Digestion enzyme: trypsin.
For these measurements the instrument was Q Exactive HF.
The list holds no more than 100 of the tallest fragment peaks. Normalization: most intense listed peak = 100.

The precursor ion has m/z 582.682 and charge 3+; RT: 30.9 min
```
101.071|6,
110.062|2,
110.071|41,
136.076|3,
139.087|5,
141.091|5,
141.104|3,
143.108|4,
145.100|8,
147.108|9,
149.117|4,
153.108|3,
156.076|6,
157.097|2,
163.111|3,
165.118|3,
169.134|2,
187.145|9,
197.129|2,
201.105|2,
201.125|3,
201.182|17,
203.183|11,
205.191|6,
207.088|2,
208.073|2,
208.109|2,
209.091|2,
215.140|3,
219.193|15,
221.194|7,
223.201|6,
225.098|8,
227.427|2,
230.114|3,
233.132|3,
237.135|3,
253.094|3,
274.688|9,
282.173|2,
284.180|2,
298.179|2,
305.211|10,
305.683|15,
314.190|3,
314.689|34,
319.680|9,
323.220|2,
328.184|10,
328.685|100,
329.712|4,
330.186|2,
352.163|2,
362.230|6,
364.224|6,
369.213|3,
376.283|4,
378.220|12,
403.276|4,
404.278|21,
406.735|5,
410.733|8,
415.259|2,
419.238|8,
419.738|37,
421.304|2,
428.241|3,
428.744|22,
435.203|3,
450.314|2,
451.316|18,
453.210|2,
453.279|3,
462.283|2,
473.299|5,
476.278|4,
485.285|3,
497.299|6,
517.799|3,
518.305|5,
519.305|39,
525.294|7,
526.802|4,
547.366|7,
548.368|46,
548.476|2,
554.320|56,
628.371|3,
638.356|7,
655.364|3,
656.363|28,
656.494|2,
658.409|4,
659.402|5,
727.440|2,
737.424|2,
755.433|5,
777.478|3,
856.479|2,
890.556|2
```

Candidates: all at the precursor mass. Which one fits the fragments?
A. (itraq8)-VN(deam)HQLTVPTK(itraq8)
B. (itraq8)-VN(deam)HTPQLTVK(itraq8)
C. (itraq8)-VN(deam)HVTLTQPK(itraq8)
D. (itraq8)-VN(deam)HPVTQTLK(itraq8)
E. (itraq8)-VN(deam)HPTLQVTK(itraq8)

Selected: C, (itraq8)-VN(deam)HVTLTQPK(itraq8). Totals of matched b and y ions: 5 for A, 5 for B, 14 for C, 5 for D and 5 for E.

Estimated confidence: very high
Annotation:
451.316  y_1
548.368  y_2
274.688  y_2 2+
777.478  y_4
890.556  y_5
404.278  b_1
519.305  b_2
656.363  b_3
328.685  b_3 2+
755.433  b_4
378.220  b_4 2+
856.479  b_5
428.744  b_5 2+
485.285  b_6 2+
659.402  y_3-NH3
638.356  b_3-H2O
319.680  b_3-H2O 2+
737.424  b_4-H2O
369.213  b_4-H2O 2+
419.738  b_5-H2O 2+
476.278  b_6-H2O 2+
526.802  b_7-H2O 2+
376.283  a_1
628.371  a_3
727.440  a_4
225.098  N(deam)H-CO internal
230.114  TQ internal
237.135  HV internal
253.094  N(deam)H internal
352.163  N(deam)HV internal
453.210  N(deam)HVT internal
101.071  immonium Q
110.071  immonium H
305.211  intact tag